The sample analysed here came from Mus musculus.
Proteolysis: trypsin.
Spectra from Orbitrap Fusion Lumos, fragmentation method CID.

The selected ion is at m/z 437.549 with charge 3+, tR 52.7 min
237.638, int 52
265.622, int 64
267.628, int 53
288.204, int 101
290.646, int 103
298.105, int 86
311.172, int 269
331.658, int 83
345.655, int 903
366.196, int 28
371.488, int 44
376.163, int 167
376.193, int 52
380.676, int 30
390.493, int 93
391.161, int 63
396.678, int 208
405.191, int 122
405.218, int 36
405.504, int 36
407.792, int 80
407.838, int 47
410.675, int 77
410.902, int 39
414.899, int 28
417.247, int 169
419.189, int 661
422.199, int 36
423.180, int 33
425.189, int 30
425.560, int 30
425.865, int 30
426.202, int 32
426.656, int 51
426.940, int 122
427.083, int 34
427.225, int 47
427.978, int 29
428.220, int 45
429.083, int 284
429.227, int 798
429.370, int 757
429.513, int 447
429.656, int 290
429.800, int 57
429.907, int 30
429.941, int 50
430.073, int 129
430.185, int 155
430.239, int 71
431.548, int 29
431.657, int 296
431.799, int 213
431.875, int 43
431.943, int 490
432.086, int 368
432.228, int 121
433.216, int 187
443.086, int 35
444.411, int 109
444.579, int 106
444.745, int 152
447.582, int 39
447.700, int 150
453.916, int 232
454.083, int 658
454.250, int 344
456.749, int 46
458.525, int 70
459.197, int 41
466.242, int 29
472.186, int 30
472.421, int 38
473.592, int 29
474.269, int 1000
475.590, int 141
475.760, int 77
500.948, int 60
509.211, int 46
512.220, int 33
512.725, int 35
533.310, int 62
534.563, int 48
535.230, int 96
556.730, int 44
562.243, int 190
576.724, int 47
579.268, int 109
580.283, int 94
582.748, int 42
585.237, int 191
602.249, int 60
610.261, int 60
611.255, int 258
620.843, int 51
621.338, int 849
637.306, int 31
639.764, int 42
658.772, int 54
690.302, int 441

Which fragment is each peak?
288.204 [y2 +IR], 417.247 [y3 +E], 474.269 [y4 +G], 237.638 [y4 2+], 621.338 [y5 +F], 311.172 [y5 2+], 562.243 [b4], 690.302 [b5 +Q], 345.655 [b5 2+], 419.189 [b6 2+ +F], 447.700 [b7 2+ +G], 512.220 [b8 2+ +E], 366.196 [y6-H2O 2+], 410.675 [b6-NH3 2+], 431.548 [p-H2O 3+], 431.875 [p-NH3 3+], 512.725 [b8 2+ M+1]

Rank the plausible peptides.
NHFYQFGEIR 95%

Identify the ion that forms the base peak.
The ion observed at m/z 474.269 is y4. It represents the last 4 residues (GEIR), charge 1+.

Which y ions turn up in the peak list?
y2, y3, y4 and y5.

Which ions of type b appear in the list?
b4, b5, b6, b7 and b8.

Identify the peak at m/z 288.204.
Peak m/z 288.204 -> y2: the last 2 residues (IR), charge 1+.